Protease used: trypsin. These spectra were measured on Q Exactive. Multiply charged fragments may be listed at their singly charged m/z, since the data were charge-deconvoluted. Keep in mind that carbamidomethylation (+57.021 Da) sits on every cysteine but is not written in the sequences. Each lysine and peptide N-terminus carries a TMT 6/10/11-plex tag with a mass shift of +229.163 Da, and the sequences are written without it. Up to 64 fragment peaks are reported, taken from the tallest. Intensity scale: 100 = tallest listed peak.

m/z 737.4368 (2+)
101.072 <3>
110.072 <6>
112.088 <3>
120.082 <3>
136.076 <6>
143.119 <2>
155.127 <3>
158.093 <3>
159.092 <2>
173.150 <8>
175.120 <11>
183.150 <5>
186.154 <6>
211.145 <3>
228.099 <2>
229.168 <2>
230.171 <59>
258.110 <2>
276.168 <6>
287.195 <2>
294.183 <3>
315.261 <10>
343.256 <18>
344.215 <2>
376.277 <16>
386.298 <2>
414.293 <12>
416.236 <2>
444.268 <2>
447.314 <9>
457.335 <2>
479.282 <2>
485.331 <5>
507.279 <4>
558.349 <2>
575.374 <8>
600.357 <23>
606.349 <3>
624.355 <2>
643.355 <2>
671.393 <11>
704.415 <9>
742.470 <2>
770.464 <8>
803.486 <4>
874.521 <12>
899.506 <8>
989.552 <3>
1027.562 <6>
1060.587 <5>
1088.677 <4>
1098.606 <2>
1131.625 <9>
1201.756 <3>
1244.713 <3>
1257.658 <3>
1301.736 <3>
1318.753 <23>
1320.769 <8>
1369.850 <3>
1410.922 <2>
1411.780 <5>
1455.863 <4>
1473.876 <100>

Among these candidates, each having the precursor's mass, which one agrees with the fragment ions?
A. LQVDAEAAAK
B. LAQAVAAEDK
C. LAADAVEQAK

Choice C, LAADAVEQAK.

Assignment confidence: almost certain
Annotation: 101.072 is immonium Q; 230.171 is intact tag; 258.110 is internal AAD; 315.261 is a1; 343.256 is b1; 376.277 is y1; 386.298 is a2; 414.293 is b2; 447.314 is y2; 457.335 is a3; 485.331 is b3; 558.349 is y3-17; 575.374 is y3; 600.357 is b4; 671.393 is b5; 704.415 is y4; 742.470 is a6; 770.464 is b6; 803.486 is y5; 874.521 is y6; 899.506 is b7; 989.552 is y7; 1027.562 is b8; 1060.587 is y8; 1098.606 is b9; 1131.625 is y9; 1473.876 is prec